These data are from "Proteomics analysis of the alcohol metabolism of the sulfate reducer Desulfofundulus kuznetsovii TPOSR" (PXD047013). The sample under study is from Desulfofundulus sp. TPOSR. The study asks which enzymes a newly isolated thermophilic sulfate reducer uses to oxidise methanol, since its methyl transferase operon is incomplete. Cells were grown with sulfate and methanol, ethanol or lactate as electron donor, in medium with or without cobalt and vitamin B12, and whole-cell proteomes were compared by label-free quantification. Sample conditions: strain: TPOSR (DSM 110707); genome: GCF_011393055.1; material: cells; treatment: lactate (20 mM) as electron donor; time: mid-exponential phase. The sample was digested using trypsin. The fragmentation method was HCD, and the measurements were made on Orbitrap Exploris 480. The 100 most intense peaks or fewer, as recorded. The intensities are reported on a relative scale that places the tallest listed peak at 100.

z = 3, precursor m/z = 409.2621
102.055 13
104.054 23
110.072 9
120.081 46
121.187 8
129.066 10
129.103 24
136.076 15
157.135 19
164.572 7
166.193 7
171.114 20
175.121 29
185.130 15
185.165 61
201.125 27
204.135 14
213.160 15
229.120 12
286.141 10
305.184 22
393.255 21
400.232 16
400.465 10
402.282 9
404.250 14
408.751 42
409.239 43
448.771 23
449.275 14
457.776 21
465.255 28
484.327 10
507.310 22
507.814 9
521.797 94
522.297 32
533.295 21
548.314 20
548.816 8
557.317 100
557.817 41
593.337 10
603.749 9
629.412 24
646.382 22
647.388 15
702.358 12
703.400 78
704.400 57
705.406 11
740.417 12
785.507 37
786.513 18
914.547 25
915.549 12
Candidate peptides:
  VIVEGVNIVKR 0.99
PTMs: none; Chemical formula: C55H100N16O15; Share of listed intensity explained: 27%; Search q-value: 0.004; From protein: Large ribosomal subunit protein uL24 (rplX, A0A1M6G8N8); Precursor neutral mass: 1224.764 Da; Order taken from the database: V1-I2, G5-V6, N7-I8, V9-K10
Fragment assignments: 175.12 y1, 402.28 y3, 629.41 y5, 785.51 y7, 393.26 y7++, 914.55 y8, 457.78 y8++, 507.31 y9++, 213.16 b2, 448.77 y8-H2O++, 185.17 a2, 286.14 internal VEG, 102.06 imm. E, 449.28 y8-H2O++ 13C, 507.81 y9++ 13C, 786.51 y7 13C, 915.55 y8 13C